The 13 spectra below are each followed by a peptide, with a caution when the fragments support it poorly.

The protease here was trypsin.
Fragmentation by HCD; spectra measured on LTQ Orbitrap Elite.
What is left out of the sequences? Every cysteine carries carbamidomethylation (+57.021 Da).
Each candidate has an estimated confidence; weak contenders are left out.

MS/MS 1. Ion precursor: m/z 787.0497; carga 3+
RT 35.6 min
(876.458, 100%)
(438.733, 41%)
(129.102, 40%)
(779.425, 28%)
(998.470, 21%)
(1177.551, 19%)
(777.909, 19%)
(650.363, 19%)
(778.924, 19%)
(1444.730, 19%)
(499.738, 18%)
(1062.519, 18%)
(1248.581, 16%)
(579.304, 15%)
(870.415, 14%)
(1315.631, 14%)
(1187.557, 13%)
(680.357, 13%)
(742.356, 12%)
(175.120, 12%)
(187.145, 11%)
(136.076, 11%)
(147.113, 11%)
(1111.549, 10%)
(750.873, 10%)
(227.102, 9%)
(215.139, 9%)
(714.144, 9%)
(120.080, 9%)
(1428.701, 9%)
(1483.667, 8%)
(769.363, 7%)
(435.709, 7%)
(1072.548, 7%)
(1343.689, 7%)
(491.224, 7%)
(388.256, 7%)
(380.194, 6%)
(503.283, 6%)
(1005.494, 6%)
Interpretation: EIHQAYQQLADGEPEASFAVR
Reliability: almost certain, 98%
Calculated mass: 2358.1240 Da; Error: +1.4 ppm
Peaks accounted for:
- 120.080: immonium F
- 136.076: immonium Y
- 175.120: y1+
- 215.139: a2+
- 227.102: int. EP
- 380.194: b3+
- 435.709: b7++
- 438.733: y8++
- 491.224: b4-NH3+
- 499.738: b8++
- 650.363: y6+
- 742.356: b6+
- 870.415: b7+
- 876.458: y8+
- 998.470: b8+
- 1005.494: y9+
- 1062.519: y10+
- 1111.549: b9+
- 1177.551: y11+
- 1248.581: y12+
- 1483.667: b13+

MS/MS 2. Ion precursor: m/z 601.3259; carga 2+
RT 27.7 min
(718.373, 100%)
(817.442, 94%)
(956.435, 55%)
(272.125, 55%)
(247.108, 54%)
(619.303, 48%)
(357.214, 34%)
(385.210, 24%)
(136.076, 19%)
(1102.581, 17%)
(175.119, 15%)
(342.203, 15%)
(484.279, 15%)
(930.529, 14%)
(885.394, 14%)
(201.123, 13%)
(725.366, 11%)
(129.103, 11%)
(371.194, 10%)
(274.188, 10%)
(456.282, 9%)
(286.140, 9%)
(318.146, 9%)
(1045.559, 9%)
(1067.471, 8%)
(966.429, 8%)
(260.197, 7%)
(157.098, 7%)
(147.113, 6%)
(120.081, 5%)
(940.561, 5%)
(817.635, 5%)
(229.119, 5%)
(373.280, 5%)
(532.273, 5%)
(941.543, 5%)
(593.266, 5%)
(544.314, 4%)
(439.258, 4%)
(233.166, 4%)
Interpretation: VGDIVVSEEVR
Reliability: almost certain, 99%
Calculated mass: 1200.6350 Da; Error: +1.9 ppm
Peaks accounted for:
- 129.103: a2+
- 157.098: b2+
- 175.119: y1+
- 201.123: int. DI-CO
- 229.119: int. DI
- 272.125: b3+
- 274.188: y2+
- 286.140: int. GDI
- 357.214: a4+
- 385.210: b4+
- 456.282: a5+
- 484.279: b5+
- 532.273: y4+
- 619.303: y5+
- 718.373: y6+
- 817.442: y7+
- 930.529: y8+
- 1045.559: y9+
- 1102.581: y10+

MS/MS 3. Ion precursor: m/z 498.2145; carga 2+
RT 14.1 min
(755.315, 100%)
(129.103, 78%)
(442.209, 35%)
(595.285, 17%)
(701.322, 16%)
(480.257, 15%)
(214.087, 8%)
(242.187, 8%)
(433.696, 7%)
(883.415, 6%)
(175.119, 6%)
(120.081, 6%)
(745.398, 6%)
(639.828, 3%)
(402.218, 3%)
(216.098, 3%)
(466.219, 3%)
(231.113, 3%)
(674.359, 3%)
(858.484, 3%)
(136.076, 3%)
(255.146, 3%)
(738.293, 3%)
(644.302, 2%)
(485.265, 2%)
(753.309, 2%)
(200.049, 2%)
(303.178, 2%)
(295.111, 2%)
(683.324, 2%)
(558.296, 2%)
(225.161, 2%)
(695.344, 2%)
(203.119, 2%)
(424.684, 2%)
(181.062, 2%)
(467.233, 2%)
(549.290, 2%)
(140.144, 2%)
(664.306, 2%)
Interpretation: FM[+15.9949]GPEDAGR
Reliability: highly likely, 90%
Calculated mass: 994.4178 Da; Error: -3.4 ppm
Peaks accounted for:
- 120.081: immonium F
- 175.119: y1+
- 231.113: b2-CH4SO+
- 295.111: b2+
- 303.178: y3+
- 424.684: y8++
- 466.219: precursor-CH4SO++
- 644.302: y6+
- 701.322: y7+

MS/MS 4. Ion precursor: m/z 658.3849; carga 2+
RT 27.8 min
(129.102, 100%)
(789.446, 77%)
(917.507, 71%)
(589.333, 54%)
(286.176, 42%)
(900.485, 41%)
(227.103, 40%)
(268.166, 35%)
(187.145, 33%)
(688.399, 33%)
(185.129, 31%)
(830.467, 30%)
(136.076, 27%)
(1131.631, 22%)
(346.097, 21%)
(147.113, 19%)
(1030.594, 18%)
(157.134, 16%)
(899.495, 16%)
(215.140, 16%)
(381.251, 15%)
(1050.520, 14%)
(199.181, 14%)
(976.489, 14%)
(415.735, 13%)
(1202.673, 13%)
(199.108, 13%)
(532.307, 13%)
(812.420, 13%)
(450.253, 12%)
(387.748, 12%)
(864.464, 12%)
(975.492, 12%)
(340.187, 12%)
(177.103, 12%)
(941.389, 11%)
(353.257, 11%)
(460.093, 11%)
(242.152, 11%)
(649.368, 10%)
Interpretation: IATIQTVGGSGALK
Reliability: almost certain, 99%
Calculated mass: 1314.7507 Da; Error: +3.4 ppm
Peaks accounted for:
- 129.102: y1-H2O+
- 147.113: y1+
- 157.134: a2+
- 185.129: b2+
- 187.145: int. TI-CO
- 215.140: int. TI
- 242.152: int. IQ
- 268.166: b3-H2O+
- 286.176: b3+
- 381.251: b4-H2O+
- 450.253: y10-H2O++
- 532.307: y6+
- 589.333: y7+
- 688.399: y8+
- 789.446: y9+
- 899.495: y10-H2O+
- 900.485: y10-NH3+
- 917.507: y10+
- 1030.594: y11+
- 1131.631: y12+
- 1202.673: y13+

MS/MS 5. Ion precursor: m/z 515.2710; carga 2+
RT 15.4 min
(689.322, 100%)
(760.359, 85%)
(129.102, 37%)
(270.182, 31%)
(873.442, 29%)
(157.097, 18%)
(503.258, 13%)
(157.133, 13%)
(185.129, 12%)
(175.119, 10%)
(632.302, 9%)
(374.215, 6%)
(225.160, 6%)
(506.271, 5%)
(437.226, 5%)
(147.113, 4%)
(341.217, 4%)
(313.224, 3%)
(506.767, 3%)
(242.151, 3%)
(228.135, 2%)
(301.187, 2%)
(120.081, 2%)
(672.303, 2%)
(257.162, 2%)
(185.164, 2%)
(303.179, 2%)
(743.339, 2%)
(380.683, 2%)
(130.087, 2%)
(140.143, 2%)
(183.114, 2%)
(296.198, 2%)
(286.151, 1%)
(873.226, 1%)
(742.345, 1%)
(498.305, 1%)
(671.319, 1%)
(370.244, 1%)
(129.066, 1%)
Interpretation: GVLAGEEAQR
Reliability: almost certain, 99%
Calculated mass: 1028.5251 Da; Error: +2.3 ppm
Peaks accounted for:
- 129.066: int. AG
- 129.102: a2+
- 157.097: b2+
- 157.133: int. LA-CO
- 175.119: y1+
- 185.129: int. LA
- 242.151: int. LAG
- 270.182: b3+
- 286.151: y2-NH3+
- 303.179: y2+
- 313.224: a4+
- 341.217: b4+
- 374.215: y3+
- 380.683: y7++
- 437.226: y8++
- 503.258: y4+
- 632.302: y5+
- 672.303: y6-NH3+
- 689.322: y6+
- 742.345: y7-H2O+
- 743.339: y7-NH3+
- 760.359: y7+
- 873.442: y8+

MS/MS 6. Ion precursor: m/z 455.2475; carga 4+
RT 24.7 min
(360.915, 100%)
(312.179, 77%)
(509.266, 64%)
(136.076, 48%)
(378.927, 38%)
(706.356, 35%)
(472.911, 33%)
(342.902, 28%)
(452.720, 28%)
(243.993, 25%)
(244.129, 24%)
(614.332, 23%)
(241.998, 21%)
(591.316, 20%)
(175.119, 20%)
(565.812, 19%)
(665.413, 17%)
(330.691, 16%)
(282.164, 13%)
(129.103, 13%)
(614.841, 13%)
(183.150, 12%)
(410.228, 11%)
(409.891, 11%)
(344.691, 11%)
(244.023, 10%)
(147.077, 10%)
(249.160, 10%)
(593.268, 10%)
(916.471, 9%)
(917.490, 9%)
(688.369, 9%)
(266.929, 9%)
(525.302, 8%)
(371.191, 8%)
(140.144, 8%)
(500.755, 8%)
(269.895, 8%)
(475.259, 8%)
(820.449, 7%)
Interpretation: LKDAYPILYTGRDHR
Reliability: almost certain, 99%
Calculated mass: 1816.9584 Da; Error: +1.4 ppm
Peaks accounted for:
- 136.076: immonium Y
- 175.119: y1+
- 244.129: int. KD
- 312.179: y2+
- 344.691: b6++
- 371.191: y6++
- 409.891: y10+++
- 410.228: y10+++ M+1
- 452.720: y7++
- 500.755: y8-NH3++
- 509.266: y8++
- 565.812: y9++
- 591.316: b5+
- 614.332: y10++
- 688.369: b6+

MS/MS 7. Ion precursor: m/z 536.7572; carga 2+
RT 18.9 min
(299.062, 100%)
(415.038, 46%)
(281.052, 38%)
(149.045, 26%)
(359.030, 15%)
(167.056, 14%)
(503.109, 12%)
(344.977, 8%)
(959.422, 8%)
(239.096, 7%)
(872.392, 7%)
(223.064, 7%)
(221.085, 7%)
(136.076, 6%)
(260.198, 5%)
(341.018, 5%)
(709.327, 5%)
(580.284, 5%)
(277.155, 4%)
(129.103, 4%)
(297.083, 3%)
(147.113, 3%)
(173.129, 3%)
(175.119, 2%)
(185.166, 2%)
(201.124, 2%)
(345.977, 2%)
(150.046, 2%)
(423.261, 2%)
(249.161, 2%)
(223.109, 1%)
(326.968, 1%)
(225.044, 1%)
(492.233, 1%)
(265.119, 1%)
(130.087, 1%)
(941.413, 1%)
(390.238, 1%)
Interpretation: LSYENYQR
Reliability: highly likely, 90%
Calculated mass: 1071.4985 Da; Error: +1.2 ppm
Peaks accounted for:
- 136.076: immonium Y
- 173.129: a2+
- 175.119: y1+
- 201.124: b2+
- 580.284: y4+
- 709.327: y5+
- 872.392: y6+
- 941.413: y7-H2O+
- 959.422: y7+

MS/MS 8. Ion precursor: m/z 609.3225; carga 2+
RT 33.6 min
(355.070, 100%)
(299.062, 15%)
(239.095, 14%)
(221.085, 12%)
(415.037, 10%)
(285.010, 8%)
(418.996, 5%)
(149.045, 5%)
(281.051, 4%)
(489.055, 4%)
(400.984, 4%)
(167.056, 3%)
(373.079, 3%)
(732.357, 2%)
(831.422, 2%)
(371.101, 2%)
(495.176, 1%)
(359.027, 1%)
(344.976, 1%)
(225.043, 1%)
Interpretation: TATLVAEELDR
Reliability: about even, 60%
Alternatives: anything else, about even, 40%
Peaks accounted for:
- 732.357: y6+
- 831.422: y7+

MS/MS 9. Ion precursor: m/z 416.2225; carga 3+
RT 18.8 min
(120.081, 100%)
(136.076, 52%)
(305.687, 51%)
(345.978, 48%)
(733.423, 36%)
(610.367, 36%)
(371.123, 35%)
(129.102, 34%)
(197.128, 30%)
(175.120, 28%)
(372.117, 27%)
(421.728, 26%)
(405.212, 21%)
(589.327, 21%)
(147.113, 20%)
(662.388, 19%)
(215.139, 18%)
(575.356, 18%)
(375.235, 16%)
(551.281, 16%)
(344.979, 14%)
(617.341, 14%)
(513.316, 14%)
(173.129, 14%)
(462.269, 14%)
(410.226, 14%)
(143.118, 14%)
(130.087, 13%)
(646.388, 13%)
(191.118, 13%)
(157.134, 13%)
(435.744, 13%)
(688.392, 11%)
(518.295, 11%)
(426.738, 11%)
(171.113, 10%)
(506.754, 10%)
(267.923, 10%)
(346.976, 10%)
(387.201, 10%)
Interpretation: QIYPQAHYVK
Reliability: highly likely, 90%
Calculated mass: 1245.6506 Da; Error: -4.0 ppm
Peaks accounted for:
- 129.102: y1-H2O+
- 130.087: y1-NH3+
- 136.076: immonium Y
- 147.113: y1+
- 387.201: b3-H2O+
- 405.212: b3+
- 410.226: precursor-H2O+++
- 421.728: y7++
- 551.281: y9-NH3++
- 617.341: y5+

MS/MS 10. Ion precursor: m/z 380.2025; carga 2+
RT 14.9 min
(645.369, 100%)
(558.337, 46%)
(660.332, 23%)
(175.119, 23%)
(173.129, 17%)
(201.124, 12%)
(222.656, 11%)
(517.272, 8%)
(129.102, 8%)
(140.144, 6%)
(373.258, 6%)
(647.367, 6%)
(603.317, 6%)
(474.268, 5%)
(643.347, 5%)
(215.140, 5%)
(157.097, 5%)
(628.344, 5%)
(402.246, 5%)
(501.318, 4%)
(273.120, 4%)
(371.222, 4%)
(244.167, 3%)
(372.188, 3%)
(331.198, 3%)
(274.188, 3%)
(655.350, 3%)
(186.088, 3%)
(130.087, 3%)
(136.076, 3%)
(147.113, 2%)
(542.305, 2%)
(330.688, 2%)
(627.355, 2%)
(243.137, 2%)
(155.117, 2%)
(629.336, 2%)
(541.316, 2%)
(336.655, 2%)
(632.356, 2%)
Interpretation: VGEALDR
Reliability: highly likely, 95%
Calculated mass: 758.3923 Da; Error: -2.4 ppm
Peaks accounted for:
- 129.102: a2+
- 157.097: b2+
- 175.119: y1+
- 273.120: y2-NH3+
- 474.268: y4+
- 603.317: y5+
- 660.332: y6+

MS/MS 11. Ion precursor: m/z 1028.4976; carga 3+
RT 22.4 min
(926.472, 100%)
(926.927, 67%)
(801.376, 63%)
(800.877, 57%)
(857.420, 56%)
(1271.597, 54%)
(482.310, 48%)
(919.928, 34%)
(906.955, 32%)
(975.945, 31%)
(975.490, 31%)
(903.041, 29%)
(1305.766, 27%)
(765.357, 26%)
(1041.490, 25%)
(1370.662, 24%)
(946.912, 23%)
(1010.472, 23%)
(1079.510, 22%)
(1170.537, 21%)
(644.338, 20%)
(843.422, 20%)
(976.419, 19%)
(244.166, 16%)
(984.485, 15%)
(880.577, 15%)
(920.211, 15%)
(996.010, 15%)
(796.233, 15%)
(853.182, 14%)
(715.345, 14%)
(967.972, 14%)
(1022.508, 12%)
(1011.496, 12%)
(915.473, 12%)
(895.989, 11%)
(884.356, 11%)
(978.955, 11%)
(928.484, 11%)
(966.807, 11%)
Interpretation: LAQQQQLSHHDENALVTEDPNAPATAER
Reliability: highly likely, 90%
Calculated mass: 3082.4704 Da; Error: +0.2 ppm
Peaks accounted for:
- 644.338: y6+
- 765.357: b13++
- 800.877: b14++
- 801.376: b14++ M+1
- 857.420: b15++
- 906.955: b16++
- 926.472: y9+
- 1022.508: precursor-H2O+++
- 1041.490: y10+
- 1079.510: b19++
- 1170.537: y11+
- 1271.597: y12+
- 1370.662: y13+

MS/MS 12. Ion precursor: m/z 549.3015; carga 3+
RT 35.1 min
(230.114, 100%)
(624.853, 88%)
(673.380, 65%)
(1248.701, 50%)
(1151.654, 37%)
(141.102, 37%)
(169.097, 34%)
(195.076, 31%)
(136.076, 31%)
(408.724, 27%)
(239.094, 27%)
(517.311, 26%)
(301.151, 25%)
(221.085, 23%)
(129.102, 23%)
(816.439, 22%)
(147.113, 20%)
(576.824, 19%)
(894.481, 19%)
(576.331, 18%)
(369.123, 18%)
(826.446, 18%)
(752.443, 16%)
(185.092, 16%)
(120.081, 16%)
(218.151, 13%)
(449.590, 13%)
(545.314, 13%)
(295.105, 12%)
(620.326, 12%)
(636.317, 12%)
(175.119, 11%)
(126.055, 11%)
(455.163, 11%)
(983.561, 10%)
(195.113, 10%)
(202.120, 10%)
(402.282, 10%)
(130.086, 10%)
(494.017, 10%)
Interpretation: TQAPPPAFYKDVLAK
Reliability: almost certain, 99%
Calculated mass: 1644.8875 Da; Error: -3.0 ppm
Peaks accounted for:
- 120.081: immonium F
- 129.102: y1-H2O+
- 130.086: y1-NH3+
- 136.076: immonium Y
- 141.102: int. AP-CO
- 147.113: y1+
- 169.097: int. AP
- 195.113: int. PP
- 202.120: a2+
- 218.151: y2+
- 230.114: b2+
- 301.151: b3+
- 576.331: y10++
- 624.853: y11++
- 673.380: y12++
- 983.561: y8+
- 1151.654: y10+
- 1248.701: y11+

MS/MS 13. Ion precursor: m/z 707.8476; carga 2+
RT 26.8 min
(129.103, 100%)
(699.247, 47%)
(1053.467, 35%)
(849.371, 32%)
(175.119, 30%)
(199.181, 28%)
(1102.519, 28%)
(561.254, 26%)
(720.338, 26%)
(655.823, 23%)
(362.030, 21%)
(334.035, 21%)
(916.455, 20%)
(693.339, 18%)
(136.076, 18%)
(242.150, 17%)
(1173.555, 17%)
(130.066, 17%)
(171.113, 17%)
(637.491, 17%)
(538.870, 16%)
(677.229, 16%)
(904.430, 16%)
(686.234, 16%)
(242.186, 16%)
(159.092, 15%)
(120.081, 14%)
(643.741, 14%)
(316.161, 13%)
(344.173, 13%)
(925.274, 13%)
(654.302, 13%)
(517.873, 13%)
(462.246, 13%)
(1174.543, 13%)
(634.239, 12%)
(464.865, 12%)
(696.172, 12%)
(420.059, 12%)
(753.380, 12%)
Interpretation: LGAAGEYVDYAASK
Reliability: highly likely, 90%
Calculated mass: 1413.6776 Da; Error: +2.1 ppm
Peaks accounted for:
- 129.103: y1-H2O+
- 136.076: immonium Y
- 171.113: b2+
- 242.150: b3+
- 654.302: y6+
- 753.380: y7+
- 916.455: y8+
- 1102.519: y10+
- 1173.555: y11+